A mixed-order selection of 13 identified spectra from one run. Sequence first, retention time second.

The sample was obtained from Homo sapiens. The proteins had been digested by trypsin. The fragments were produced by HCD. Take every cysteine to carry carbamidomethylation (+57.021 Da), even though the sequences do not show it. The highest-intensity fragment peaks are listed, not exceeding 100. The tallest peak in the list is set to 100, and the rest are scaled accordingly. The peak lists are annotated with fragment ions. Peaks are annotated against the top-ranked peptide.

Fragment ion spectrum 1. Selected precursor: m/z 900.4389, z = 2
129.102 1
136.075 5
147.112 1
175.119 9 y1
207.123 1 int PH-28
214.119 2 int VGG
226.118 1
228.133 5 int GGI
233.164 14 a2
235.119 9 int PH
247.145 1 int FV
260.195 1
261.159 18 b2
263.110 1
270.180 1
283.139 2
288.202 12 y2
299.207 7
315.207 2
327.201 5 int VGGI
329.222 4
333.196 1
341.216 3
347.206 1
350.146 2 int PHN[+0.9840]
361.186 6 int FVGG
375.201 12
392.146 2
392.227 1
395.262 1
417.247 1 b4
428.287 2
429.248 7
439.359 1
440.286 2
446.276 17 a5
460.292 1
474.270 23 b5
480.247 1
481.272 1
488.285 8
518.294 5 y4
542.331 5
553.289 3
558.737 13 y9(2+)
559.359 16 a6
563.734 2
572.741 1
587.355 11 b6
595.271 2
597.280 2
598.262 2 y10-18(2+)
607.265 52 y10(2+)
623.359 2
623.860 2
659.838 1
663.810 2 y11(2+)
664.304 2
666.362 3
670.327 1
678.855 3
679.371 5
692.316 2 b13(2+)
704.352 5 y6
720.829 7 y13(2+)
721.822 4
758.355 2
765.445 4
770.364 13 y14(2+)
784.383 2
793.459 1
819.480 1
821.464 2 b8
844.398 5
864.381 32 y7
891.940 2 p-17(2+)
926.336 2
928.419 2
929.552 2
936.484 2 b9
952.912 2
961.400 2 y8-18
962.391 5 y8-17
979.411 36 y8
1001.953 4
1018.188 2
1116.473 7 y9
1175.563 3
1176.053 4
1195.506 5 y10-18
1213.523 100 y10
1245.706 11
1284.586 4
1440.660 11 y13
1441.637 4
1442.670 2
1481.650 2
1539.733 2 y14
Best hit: IFVGGIPHN[+0.9840]CGETELR (near certain)
RT: 104.4 min

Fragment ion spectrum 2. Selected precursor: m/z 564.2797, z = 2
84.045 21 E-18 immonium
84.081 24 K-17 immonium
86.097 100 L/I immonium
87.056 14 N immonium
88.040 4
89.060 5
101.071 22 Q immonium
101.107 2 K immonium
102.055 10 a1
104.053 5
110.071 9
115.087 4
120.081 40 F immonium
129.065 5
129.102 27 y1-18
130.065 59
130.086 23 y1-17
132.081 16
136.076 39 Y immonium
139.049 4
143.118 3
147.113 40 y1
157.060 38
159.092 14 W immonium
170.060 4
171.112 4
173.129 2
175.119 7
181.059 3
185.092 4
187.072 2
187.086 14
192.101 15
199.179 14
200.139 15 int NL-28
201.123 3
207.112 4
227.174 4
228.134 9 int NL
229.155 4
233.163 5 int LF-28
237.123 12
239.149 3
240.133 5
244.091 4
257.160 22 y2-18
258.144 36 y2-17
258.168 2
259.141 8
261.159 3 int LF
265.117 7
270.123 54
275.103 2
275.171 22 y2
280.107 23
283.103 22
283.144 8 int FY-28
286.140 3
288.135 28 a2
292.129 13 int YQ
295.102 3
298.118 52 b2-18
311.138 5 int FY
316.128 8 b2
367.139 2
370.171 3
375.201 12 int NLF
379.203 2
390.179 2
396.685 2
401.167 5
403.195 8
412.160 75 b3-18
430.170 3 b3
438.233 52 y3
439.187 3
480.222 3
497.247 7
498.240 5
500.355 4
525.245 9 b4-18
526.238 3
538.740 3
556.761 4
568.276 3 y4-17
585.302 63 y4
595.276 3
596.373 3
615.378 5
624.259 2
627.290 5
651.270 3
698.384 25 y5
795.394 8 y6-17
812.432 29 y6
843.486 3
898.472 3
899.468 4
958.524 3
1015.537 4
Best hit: EWNLFYQK (near certain)
RT: 124.0 min

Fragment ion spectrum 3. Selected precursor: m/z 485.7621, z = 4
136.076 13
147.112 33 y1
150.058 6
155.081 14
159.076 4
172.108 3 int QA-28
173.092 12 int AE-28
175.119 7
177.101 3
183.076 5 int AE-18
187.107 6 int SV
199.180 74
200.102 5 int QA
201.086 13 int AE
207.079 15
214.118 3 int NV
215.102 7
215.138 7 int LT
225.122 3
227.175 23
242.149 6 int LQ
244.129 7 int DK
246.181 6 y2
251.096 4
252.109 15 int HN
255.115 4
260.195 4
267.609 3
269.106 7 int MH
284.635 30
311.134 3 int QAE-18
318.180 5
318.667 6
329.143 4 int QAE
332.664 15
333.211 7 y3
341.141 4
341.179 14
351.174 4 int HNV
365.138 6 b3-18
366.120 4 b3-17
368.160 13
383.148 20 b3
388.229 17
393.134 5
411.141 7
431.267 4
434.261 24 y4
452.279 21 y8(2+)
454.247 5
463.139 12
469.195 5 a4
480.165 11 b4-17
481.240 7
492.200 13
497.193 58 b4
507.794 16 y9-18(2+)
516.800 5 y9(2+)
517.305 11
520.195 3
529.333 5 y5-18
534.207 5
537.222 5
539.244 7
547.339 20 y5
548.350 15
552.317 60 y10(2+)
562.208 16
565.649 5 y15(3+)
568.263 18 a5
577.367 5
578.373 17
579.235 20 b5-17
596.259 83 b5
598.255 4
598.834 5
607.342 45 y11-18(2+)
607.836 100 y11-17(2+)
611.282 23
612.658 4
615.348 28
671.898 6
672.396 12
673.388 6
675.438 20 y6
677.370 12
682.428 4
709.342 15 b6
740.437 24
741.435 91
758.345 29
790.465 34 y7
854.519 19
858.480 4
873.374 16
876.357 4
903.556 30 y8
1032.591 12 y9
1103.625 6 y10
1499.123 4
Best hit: NMHNVLQAELDKLTSVK (near certain)
RT: 164.0 min

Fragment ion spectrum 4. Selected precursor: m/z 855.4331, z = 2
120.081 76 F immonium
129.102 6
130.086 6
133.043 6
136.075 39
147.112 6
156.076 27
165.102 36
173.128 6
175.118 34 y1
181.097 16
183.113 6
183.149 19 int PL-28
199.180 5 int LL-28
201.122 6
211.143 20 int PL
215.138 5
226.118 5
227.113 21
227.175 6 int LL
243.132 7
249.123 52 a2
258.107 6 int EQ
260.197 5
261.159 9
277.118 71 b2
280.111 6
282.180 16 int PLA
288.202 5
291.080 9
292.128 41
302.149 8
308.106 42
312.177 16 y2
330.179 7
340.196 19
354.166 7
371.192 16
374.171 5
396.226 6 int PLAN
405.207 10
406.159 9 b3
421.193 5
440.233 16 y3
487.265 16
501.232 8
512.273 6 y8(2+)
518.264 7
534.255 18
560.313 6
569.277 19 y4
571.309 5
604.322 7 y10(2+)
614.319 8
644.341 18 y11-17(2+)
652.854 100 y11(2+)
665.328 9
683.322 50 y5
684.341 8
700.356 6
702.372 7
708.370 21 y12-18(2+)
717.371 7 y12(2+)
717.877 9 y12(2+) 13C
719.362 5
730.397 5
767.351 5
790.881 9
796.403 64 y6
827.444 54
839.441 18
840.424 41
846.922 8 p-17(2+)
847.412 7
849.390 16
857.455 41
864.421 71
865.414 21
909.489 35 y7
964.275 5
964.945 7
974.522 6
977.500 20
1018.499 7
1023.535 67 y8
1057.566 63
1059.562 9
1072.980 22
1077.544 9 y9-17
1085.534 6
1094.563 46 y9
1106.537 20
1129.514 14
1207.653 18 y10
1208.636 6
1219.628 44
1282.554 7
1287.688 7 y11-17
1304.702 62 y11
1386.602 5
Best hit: FEEPLANLLNEQHR (near certain)
RT: 141.1 min

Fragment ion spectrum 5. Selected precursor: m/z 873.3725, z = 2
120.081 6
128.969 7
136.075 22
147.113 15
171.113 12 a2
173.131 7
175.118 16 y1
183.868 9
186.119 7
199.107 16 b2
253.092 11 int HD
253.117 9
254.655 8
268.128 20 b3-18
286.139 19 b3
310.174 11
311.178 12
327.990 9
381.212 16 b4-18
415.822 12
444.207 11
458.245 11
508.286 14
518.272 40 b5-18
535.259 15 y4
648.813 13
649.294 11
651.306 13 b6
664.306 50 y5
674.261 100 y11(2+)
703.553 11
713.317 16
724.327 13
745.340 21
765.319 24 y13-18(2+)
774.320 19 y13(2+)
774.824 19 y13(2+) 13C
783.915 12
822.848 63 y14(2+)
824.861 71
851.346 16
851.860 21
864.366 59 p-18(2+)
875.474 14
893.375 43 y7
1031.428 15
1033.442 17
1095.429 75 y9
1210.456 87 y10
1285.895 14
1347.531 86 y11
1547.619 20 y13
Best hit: TPSLHDSDNDELSCR (near certain)
RT: 31.2 min

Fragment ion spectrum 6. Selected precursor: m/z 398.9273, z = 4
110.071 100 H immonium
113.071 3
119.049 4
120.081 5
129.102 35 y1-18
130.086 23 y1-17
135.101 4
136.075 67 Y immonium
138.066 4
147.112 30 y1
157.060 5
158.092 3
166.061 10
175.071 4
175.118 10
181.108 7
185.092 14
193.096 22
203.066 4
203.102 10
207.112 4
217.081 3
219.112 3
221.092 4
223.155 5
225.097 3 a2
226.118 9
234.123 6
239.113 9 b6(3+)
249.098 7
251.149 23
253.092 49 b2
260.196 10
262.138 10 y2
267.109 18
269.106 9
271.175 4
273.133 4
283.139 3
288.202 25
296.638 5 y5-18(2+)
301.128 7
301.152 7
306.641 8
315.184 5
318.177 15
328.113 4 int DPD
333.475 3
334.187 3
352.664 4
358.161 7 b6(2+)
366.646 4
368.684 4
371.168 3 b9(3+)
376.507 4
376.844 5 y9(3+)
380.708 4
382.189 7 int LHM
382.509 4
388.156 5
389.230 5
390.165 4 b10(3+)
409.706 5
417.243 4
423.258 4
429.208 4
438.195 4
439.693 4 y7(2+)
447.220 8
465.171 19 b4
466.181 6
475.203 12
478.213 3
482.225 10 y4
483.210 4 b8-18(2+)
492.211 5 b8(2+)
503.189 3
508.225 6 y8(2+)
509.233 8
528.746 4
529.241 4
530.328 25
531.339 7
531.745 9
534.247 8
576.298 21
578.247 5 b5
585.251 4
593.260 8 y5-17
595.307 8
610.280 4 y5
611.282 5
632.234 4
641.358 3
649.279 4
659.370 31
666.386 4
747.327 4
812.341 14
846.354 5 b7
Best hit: HDPDLHMHQGYDK (near certain)
RT: 14.9 min

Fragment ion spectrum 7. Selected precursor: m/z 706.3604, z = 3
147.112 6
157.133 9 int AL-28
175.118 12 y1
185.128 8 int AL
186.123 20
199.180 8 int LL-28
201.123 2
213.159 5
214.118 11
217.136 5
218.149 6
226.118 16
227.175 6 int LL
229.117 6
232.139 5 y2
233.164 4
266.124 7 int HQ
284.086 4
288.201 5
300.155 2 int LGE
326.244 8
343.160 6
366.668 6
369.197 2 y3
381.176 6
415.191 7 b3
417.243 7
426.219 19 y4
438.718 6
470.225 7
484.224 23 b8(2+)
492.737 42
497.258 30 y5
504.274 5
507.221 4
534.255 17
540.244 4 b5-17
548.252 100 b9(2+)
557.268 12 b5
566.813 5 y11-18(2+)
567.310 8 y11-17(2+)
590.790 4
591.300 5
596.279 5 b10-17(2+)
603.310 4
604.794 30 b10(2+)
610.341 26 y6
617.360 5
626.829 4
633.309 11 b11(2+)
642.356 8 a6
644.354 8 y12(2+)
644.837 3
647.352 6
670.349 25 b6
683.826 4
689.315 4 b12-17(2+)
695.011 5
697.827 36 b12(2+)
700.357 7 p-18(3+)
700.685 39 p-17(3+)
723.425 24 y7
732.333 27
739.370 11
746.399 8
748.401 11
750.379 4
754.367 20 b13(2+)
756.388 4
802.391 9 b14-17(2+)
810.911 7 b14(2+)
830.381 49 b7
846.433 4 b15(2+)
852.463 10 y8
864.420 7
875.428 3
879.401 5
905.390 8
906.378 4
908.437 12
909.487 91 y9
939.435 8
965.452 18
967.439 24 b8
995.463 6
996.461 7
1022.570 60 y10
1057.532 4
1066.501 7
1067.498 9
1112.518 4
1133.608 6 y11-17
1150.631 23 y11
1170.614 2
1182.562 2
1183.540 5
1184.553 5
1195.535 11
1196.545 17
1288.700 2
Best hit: REEAALCHQLGELLAGHGR (near certain)
RT: 113.3 min

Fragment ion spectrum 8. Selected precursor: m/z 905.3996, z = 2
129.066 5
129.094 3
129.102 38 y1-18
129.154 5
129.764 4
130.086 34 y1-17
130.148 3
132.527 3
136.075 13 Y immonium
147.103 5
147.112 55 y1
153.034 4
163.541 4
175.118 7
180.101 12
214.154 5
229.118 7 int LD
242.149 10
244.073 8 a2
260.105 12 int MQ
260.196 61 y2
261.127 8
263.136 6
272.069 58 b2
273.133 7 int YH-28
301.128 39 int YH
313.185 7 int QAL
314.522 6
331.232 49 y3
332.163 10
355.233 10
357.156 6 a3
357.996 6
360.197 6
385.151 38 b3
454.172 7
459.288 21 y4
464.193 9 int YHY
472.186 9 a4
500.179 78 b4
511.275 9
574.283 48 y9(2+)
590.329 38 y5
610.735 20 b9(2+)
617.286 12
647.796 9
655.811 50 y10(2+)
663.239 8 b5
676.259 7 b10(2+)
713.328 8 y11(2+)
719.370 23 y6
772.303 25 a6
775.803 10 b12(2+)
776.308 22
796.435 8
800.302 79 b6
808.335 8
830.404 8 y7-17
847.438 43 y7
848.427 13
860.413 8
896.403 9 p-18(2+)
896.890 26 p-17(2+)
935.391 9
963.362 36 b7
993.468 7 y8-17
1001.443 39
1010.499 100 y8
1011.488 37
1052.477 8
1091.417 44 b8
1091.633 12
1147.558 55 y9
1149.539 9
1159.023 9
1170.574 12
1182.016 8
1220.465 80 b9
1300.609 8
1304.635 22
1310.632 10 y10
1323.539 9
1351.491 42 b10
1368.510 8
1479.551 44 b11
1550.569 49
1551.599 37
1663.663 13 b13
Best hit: [-17.0265]-QCLDYHYQEMQALK (near certain)
RT: 116.7 min

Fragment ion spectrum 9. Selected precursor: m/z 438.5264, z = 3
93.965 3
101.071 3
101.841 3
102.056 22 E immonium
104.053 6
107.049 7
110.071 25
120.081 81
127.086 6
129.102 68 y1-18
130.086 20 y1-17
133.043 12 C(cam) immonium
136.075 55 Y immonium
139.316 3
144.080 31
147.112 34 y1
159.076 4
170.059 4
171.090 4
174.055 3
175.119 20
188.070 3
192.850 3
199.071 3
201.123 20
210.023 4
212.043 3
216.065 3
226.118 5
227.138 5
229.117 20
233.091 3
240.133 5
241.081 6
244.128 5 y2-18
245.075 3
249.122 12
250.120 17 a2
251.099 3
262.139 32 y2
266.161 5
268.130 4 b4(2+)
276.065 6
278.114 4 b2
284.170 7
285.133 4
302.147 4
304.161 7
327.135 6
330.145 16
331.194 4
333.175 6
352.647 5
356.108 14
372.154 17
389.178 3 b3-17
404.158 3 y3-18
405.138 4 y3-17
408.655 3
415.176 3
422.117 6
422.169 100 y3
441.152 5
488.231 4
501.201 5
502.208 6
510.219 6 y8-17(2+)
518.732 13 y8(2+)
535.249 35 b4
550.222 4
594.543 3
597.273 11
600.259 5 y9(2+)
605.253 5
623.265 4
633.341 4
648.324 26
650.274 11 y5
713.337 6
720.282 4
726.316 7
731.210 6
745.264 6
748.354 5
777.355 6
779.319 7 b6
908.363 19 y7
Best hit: NYKEEDICDK (near certain)
RT: 14.6 min

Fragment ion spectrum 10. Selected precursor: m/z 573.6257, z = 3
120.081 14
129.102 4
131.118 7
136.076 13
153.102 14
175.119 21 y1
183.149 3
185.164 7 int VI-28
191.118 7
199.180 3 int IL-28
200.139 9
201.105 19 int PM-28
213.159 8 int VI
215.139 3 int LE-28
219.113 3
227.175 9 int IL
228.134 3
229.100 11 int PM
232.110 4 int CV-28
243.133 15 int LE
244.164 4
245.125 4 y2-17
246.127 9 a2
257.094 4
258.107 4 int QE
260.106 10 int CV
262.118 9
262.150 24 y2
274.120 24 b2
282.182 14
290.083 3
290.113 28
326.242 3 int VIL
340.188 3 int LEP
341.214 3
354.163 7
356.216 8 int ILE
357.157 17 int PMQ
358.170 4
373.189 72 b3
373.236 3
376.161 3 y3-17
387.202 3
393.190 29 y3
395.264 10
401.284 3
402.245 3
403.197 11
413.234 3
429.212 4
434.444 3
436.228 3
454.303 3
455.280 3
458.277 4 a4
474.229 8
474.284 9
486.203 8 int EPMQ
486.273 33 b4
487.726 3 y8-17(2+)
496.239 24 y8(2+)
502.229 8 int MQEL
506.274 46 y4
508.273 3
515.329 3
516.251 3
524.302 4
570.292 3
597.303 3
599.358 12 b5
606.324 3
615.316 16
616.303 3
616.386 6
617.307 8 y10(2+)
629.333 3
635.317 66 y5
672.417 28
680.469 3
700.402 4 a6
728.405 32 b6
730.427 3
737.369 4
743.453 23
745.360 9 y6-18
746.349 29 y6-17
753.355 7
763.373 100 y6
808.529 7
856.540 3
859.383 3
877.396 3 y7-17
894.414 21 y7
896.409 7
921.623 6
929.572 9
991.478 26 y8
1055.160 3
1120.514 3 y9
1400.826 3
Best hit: LCVILEPMQELMSR (near certain)
RT: 220.5 min

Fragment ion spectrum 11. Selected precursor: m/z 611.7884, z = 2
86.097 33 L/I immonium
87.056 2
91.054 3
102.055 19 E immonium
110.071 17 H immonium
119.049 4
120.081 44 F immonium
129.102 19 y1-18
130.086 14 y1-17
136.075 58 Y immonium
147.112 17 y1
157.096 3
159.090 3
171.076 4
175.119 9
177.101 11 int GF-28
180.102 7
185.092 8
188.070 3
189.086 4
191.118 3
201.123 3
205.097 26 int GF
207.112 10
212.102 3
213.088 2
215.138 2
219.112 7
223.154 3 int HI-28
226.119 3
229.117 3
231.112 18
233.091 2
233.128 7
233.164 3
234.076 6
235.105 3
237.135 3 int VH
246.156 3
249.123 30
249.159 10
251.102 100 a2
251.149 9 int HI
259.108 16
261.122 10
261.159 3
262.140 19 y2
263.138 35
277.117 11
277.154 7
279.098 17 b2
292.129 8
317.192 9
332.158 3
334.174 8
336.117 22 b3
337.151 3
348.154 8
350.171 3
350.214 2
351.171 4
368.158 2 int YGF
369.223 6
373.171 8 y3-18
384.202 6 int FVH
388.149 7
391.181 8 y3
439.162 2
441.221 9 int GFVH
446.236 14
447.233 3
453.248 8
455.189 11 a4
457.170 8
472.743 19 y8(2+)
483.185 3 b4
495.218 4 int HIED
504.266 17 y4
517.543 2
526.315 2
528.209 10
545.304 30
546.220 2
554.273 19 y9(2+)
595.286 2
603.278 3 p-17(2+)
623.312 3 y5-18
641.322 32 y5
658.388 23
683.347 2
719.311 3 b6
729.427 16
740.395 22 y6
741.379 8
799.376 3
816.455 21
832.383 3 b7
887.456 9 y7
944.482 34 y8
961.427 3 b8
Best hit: N[+0.9840]YGFVHIEDK (near certain)
RT: 85.0 min

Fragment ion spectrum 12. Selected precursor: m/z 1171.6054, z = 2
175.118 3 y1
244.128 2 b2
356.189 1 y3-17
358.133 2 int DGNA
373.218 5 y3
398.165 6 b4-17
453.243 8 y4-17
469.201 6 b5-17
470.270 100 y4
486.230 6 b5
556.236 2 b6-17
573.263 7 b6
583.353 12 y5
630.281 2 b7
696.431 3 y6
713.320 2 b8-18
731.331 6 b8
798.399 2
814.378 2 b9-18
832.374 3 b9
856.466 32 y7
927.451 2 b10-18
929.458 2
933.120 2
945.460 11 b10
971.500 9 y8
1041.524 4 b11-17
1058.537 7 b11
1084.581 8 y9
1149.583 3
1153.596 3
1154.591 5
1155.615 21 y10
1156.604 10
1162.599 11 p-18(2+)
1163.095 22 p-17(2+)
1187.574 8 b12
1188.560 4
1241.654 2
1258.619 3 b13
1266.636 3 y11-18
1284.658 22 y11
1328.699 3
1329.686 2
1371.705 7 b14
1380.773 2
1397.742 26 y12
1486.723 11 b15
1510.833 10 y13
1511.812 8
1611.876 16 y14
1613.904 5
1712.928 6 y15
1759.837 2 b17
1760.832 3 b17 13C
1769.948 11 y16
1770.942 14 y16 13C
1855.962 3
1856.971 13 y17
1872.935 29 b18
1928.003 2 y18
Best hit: KDGNASGTTLLEALDCILPPTR (near certain)
RT: 223.6 min

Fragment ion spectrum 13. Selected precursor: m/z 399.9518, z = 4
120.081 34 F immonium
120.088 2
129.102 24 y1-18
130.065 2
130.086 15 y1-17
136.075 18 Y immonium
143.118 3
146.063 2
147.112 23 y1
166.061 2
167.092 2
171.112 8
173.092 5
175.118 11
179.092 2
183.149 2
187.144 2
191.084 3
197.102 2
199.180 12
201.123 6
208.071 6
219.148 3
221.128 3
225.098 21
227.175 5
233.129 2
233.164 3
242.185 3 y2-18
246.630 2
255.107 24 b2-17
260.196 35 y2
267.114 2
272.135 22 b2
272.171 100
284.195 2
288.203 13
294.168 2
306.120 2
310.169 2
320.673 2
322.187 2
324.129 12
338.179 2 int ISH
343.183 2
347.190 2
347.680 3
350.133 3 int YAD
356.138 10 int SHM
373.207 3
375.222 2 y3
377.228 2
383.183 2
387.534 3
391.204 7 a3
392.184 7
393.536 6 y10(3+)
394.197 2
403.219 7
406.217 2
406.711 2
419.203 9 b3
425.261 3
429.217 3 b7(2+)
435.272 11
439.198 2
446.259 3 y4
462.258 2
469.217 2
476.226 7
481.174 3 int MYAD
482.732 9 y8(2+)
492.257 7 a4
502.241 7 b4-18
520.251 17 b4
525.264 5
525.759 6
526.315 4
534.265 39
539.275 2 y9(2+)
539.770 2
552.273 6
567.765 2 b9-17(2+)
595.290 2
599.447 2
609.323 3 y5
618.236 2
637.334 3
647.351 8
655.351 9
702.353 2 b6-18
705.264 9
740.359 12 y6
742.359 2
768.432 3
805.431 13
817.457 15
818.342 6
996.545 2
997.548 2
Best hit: DRFTISHMYADIK (near certain)
RT: 91.1 min